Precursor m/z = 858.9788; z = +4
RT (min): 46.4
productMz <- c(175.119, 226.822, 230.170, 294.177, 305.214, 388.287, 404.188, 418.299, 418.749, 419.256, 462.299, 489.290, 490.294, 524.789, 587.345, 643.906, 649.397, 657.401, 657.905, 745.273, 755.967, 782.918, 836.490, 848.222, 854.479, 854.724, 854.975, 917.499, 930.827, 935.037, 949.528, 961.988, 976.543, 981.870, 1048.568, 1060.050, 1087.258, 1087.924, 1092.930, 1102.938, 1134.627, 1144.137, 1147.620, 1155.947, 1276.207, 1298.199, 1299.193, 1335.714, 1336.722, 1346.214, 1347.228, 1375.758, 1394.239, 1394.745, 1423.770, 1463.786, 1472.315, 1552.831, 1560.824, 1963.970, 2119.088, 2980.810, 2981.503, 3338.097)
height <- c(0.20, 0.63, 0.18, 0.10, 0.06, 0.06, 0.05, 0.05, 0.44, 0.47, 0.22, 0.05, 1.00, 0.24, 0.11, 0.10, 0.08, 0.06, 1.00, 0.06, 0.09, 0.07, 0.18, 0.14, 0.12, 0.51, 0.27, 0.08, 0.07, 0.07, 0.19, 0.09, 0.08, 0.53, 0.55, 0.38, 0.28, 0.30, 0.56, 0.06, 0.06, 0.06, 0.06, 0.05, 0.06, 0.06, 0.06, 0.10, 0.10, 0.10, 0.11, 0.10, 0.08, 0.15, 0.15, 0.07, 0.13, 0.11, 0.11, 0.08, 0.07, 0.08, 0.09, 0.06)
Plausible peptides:
- (+304.21)-NAPPPTK(+304.21)PVETQTQSTVPDK(+304.21)NDR [near certain, 99%]
Mods: a TMTpro tag on the N-terminus, a TMTpro tag on K7 and a TMTpro tag on K20 | Formula: C130[13C]21H249N35[15N]6O48 | Theoretical neutral mass: 3431.8830 Da | Precursor mass error: +0.9 ppm | Explained intensity: 65% | Bonds covered: 13 of 22 | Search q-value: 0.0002 | Observed mass: 3431.886 Da | Order taken from the database: P4-T6, P8-V9, E10-Q12, S15-V17, P18-D19, N21-D22
Annotation: 175.119 y1, 404.188 y3, 836.490 y4, 418.749 y4++, 1048.568 y6, 524.789 y6++, 1335.714 y9, 1463.786 y10, 782.918 y11++, 961.988 y14++, 2119.088 y16, 1060.050 y16++, 1276.207 y17++, 1423.770 y20++, 949.528 y20+++, 1472.315 y21++, 981.870 y21+++, 419.256 b1, 490.294 b2, 587.345 b3, 657.905 b7++, 755.967 b9++, 935.037 b12++, 1299.193 b19++, 649.397 b7-NH3++, 1134.627 b16-H2O++, 462.299 a2, 854.479 precursor-H2O++++, 854.724 precursor-NH3++++, 305.214 whole tag, 854.975 precursor-NH3++++ isotope, 1336.722 y9 isotope

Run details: The enzyme used for digestion was trypsin. Instrument = Orbitrap Fusion Lumos.